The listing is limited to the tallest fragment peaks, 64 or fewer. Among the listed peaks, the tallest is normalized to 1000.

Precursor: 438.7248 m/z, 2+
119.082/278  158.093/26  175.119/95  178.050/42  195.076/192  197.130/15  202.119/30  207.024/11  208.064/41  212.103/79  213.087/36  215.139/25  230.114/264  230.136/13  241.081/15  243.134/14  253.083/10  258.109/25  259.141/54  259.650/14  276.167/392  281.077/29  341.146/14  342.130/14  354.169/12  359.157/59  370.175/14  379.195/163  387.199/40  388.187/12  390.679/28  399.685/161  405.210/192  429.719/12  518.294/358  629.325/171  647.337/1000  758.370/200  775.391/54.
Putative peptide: TQEIETR (high)
PTMs: none
Cleavages seen: 6 of 6
Protein: Protein phosphatase Slingshot homolog 1 (SSH1, Q8WYL5)
Taxon: Homo sapiens
Precursor neutral mass: 875.435 Da
Peak identities: 158.093 (y1-NH3), 175.119 (y1), 202.119 (a2), 212.103 (b2-H2O), 213.087 (b2-NH3), 215.139 (int. EI-CO), 230.114 (b2), 243.134 (int. EI), 258.109 (int. QE), 259.141 (y2-NH3), 259.650 (y4^2), 276.167 (y2), 341.146 (b3-H2O), 342.130 (b3-NH3), 359.157 (b3), 379.195 (y6-H2O^2), 387.199 (y3-H2O), 388.187 (y3-NH3), 405.210 (y3), 429.719 (parent-H2O^2), 518.294 (y4), 629.325 (y5-H2O), 647.337 (y5), 758.370 (y6-NH3), 775.391 (y6)

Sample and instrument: Source organism: Homo sapiens. Enzyme: trypsin. Fragmentation was done with HCD.